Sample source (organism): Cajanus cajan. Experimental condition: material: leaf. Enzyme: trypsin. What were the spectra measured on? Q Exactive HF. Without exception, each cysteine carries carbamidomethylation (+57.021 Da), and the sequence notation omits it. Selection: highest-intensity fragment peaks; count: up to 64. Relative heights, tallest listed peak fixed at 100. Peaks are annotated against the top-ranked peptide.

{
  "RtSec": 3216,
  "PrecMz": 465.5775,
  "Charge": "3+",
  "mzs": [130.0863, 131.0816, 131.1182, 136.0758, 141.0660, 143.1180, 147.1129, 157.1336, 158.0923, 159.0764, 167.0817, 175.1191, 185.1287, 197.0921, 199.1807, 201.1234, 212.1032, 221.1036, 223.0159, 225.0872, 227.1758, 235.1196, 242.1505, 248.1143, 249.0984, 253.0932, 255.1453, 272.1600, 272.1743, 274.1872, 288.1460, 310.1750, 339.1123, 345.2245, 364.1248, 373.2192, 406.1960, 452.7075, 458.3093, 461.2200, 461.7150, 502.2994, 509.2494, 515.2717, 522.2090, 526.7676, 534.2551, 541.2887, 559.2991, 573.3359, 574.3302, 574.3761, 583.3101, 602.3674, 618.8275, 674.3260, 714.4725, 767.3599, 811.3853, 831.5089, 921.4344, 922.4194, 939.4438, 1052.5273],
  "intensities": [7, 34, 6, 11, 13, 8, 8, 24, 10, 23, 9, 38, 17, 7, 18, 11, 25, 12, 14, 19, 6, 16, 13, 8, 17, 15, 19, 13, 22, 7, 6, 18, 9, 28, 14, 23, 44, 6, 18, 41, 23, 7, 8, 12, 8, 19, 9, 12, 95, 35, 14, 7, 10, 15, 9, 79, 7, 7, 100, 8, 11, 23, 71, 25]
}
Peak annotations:
175.1191: y1 +R
272.1743: y2 +P
373.2192: y3 +T
559.2991: y4 +W
674.3260: y5 +D
811.3853: y6 +H
406.1960: y6^2
939.4438: y7 +Q
1052.5273: y8 +I
526.7676: y8^2
583.3101: y9^2 +L
618.8275: y10^2 +A
159.0764: b2 +AS
158.0923: y1-NH3
255.1453: y2-NH3
541.2887: y4-H2O
921.4344: y7-H2O
922.4194: y7-NH3
461.2200: y7-H2O^2
461.7150: y7-NH3^2
141.0660: b2-H2O
212.1032: b3-H2O
131.0816: a2
157.1336: internal-AL-CO
185.1287: internal-AL
199.1807: internal-LI-CO
227.1758: internal-LI
242.1505: internal-IQ
253.0932: internal-HD
272.1600: internal-SAL
Putative IDs: {"ASALIQHDWTPR": 0.99}
Mods: none
Calculated mass: 1393.7102 Da
Matched intensity: 69%
Cleavages seen: 10 of 11
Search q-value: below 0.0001
Source protein: Mitochondrial outer membrane protein porin of 36 kDa (KK1_014833, A0A151SX94)
Position in protein: 237-248
Species: Cajanus cajan
Observed mass: 1393.711 Da
Order not shown by the fragments: A1-S2